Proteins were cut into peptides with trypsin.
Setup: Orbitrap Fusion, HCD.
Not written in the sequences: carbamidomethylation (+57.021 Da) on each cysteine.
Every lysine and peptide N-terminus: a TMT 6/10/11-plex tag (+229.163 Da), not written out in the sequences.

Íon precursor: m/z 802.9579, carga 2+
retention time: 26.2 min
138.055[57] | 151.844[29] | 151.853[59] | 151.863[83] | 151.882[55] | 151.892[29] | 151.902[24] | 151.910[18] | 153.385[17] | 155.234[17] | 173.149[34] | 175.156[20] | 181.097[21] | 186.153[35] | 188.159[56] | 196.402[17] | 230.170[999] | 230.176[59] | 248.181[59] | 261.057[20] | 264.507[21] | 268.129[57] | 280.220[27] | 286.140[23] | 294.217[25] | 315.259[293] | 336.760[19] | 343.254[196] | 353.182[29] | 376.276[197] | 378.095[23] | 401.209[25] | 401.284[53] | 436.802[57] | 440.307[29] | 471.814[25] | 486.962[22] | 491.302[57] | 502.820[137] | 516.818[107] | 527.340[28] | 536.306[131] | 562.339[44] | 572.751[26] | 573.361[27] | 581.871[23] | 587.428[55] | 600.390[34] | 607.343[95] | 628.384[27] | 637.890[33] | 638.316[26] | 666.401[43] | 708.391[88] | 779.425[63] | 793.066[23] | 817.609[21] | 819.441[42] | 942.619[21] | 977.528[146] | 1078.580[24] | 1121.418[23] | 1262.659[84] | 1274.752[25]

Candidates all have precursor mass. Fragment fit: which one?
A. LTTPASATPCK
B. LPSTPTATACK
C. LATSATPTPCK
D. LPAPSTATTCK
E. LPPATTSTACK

Final answer: B, LPSTPTATACK.

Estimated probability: 0.99
Ions assigned: 376.276: y1, 536.306: y2, 607.343: y3, 708.391: y4, 779.425: y5, 977.528: y7, 1078.580: y8, 1262.659: y10, 343.254: b1, 440.307: b2, 527.340: b3, 628.384: b4, 315.259: a1, 600.390: a4, 268.129: int. PST-H2O, 286.140: int. PST, 230.170: whole tag